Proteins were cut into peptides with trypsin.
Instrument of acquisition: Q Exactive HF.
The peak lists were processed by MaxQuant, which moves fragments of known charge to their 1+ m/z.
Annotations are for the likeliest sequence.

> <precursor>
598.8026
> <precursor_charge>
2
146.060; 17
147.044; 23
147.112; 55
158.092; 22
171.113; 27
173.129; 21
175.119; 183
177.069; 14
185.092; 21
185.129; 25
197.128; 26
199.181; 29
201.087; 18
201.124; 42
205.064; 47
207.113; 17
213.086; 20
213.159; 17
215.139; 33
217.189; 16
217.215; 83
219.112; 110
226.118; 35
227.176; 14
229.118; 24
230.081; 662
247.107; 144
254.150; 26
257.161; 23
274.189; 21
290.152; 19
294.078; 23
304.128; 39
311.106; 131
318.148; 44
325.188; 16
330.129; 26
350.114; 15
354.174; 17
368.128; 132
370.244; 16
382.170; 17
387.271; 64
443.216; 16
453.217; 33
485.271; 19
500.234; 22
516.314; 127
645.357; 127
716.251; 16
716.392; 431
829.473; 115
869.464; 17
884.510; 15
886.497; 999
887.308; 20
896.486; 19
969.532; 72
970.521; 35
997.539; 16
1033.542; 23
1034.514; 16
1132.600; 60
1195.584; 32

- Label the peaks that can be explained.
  {"y1": 175.119, "y2": 274.189, "y3": 387.271, "y4": 516.314, "y5": 645.357, "y6": 716.392, "y7": 829.473, "y8": 886.497, "y9": 1033.542, "b2": 311.106, "b3": 368.128, "y1-NH3": 158.092, "y2-NH3": 257.161, "y3-NH3": 370.244, "y8-NH3": 869.464, "y9-CH4SO": 969.532, "b2-CH4SO": 247.107, "b3-CH4SO": 304.128, "b3-H2O": 350.114, "GL internal": 171.113, "M(ox)G-CO internal": 177.069, "LA internal": 185.129, "AE internal": 201.087, "M(ox)G internal": 205.064, "LV internal": 213.159, "M(ox)GL internal": 318.148, "AEE internal": 330.129, "LAEE internal": 443.216}

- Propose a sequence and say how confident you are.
  * YM(ox)GLAEELVR 99%

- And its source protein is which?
  Pyruvate carboxylase, mitochondrial (PC, P11498), residues 723 to 732.

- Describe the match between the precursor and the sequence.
  The m/z should be 598.8026 in theory, so the error is -0.1 ppm.